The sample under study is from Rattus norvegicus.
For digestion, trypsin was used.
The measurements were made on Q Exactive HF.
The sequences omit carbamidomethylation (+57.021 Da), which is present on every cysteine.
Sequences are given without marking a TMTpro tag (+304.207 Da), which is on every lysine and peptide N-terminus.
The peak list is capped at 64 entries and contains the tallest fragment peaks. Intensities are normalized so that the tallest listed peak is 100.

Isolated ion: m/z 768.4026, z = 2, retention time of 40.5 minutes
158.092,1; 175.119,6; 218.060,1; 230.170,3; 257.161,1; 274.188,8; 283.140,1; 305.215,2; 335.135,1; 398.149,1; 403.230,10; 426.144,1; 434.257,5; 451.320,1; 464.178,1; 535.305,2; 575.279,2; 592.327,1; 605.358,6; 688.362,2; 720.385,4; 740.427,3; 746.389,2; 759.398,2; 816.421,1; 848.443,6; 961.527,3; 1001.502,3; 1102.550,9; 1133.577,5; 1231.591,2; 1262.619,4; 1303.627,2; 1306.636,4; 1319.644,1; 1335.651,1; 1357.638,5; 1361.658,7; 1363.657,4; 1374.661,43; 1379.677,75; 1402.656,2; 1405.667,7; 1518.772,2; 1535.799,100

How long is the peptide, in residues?
A total of 11 residues.

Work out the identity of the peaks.
158.092 y1-NH3+, 175.119 y1+, 257.161 y2-NH3+, 274.188 y2+, 305.215 intact tag, 403.230 y3+, 434.257 b1+, 535.305 b2+, 575.279 y5+, 592.327 b3+, 688.362 y6+, 720.385 b4+, 759.398 parent-H2O++, 816.421 y7+, 848.443 b5+, 961.527 b6+, 1001.502 y9+, 1102.550 y10+, 1133.577 b8+, 1262.619 b9+, 1535.799 parent+

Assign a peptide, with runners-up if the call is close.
{"ETGQQIGDEVR": "99%"}

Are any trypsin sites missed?
No missed cleavages.

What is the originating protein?
Egl nine homolog 1 (Egln1, P59722), residues 132 to 142.

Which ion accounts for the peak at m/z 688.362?
m/z 688.362, ion y6+, the last 6 residues (IGDEVR), charge 1+.

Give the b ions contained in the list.
b1, b2, b3, b4, b5, b6, b8 and b9.